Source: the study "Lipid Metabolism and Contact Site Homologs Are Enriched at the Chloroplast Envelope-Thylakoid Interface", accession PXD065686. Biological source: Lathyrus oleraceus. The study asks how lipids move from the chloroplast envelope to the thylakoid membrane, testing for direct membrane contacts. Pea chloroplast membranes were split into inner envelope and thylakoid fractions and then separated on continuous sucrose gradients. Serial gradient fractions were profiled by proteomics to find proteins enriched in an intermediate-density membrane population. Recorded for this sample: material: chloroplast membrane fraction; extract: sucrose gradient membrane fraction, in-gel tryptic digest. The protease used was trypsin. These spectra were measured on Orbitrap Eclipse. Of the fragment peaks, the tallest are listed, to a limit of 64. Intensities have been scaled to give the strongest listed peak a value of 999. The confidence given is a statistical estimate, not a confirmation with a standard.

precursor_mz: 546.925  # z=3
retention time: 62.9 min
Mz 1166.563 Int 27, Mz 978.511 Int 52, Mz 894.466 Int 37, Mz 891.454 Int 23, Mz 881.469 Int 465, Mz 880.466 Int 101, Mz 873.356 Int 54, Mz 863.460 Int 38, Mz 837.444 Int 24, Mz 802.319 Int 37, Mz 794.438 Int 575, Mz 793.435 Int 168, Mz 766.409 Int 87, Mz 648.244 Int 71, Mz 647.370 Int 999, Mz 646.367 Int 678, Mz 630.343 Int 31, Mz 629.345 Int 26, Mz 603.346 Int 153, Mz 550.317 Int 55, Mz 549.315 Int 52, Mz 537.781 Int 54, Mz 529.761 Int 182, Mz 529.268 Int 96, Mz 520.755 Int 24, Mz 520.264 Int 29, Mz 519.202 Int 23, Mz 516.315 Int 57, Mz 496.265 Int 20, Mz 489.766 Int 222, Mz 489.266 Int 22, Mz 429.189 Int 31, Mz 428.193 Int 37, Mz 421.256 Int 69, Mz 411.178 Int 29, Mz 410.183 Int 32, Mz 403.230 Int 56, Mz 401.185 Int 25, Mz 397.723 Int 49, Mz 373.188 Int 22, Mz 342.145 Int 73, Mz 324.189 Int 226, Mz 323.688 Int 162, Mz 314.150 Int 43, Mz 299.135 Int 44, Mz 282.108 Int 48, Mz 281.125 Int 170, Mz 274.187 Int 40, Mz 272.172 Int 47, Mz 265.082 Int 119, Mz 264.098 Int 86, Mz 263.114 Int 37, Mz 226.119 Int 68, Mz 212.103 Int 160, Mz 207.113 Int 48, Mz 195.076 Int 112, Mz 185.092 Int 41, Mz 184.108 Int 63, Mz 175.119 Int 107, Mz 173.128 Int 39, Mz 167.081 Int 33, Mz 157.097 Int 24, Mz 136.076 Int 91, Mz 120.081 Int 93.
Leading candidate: SHM[Oxidation]FEPGAYSLLDR
Confidence: probable
Modified residues: oxidation on M3 | Formula: C72H107N19O23S | Intensity explained: 13% | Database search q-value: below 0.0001 | Protein: Protein RETICULATA-RELATED 3 (KIW84_033874, A0A9D4XWY1)
Explained peaks:
Mz 1166.563 Int 27 n/a, Mz 978.511 Int 52 n/a, Mz 894.466 Int 37 y_8, Mz 891.454 Int 23 n/a, Mz 881.469 Int 465 n/a, Mz 880.466 Int 101 n/a, Mz 873.356 Int 54 b_8, Mz 863.460 Int 38 n/a, Mz 837.444 Int 24 y_7, Mz 802.319 Int 37 b_7, Mz 794.438 Int 575 n/a, Mz 793.435 Int 168 n/a, Mz 766.409 Int 87 y_6, Mz 648.244 Int 71 b_5, Mz 647.370 Int 999 n/a, Mz 646.367 Int 678 n/a, Mz 630.343 Int 31 n/a, Mz 629.345 Int 26 n/a, Mz 603.346 Int 153 y_5, Mz 550.317 Int 55 n/a, Mz 549.315 Int 52 n/a, Mz 537.781 Int 54 n/a, Mz 529.761 Int 182 n/a, Mz 529.268 Int 96 n/a, Mz 520.755 Int 24 n/a, Mz 520.264 Int 29 n/a, Mz 519.202 Int 23 b_4, Mz 516.315 Int 57 y_4, Mz 496.265 Int 20 y_9^2+, Mz 489.766 Int 222 n/a, Mz 489.266 Int 22 n/a, Mz 429.189 Int 31 n/a, Mz 428.193 Int 37 n/a, Mz 421.256 Int 69 n/a, Mz 411.178 Int 29 n/a, Mz 410.183 Int 32 n/a, Mz 403.230 Int 56 y_3, Mz 401.185 Int 25 n/a, Mz 397.723 Int 49 n/a, Mz 373.188 Int 22 n/a, Mz 342.145 Int 73 n/a, Mz 324.189 Int 226 n/a, Mz 323.688 Int 162 n/a, Mz 314.150 Int 43 n/a, Mz 299.135 Int 44 n/a, Mz 282.108 Int 48 n/a, Mz 281.125 Int 170 n/a, Mz 274.187 Int 40 n/a, Mz 272.172 Int 47 n/a, Mz 265.082 Int 119 n/a, Mz 264.098 Int 86 n/a, Mz 263.114 Int 37 n/a, Mz 226.119 Int 68 n/a, Mz 212.103 Int 160 n/a, Mz 207.113 Int 48 n/a, Mz 195.076 Int 112 n/a, Mz 185.092 Int 41 n/a, Mz 184.108 Int 63 n/a, Mz 175.119 Int 107 y_1, Mz 173.128 Int 39 n/a, Mz 167.081 Int 33 n/a, Mz 157.097 Int 24 n/a, Mz 136.076 Int 91 Y immonium, Mz 120.081 Int 93 F immonium.
Probable second peptide in the scan: NPSFPQFVR (2+), giving 212.103 [b_2], 274.187 [y_2], 299.135 [b_3], 421.256 [y_3], 549.315 [y_4], 646.367 [y_5], 793.435 [y_6], 880.466 [y_7]